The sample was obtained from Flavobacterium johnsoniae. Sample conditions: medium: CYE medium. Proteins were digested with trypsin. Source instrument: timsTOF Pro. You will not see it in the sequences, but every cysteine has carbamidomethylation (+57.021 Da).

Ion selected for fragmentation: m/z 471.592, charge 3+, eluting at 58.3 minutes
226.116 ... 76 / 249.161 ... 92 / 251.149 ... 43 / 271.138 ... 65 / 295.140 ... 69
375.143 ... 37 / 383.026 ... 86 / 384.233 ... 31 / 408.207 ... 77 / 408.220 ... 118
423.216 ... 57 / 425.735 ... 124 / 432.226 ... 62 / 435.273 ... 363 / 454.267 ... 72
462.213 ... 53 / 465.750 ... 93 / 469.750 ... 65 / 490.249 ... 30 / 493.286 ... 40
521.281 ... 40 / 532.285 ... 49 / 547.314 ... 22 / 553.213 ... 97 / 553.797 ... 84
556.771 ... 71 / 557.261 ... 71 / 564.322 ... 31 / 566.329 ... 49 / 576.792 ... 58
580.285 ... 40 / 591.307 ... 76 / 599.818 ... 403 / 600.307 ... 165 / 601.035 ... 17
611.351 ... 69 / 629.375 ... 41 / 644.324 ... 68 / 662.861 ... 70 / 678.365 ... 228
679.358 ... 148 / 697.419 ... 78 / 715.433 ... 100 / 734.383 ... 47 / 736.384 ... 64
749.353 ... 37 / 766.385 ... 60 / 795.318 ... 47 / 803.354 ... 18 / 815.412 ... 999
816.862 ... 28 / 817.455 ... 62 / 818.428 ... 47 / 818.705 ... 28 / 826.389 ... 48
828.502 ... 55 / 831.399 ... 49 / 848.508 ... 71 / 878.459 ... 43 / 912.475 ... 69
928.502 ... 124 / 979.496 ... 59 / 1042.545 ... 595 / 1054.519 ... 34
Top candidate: TLGVNIHNEIFR (prob. 99%)
PTMs: none
Matched intensity: 48%
Source protein: Transcriptional regulator, AraC family (Fjoh_3739, A5FDG2)
Protein's organism: Flavobacterium johnsoniae
Order not shown by the fragments: T1-L2, G3-V4, I10-R12
Matched peaks:
* 251.15 = internal-IH
* 271.14 = internal-GVN
* 408.21 = y6²⁺
* 435.27 = y3
* 564.32 = y4
* 591.31 = y10-NH3²⁺
* 599.82 = y10²⁺
* 678.37 = y5
* 815.41 = y6
* 928.50 = y7
* 1042.55 = y8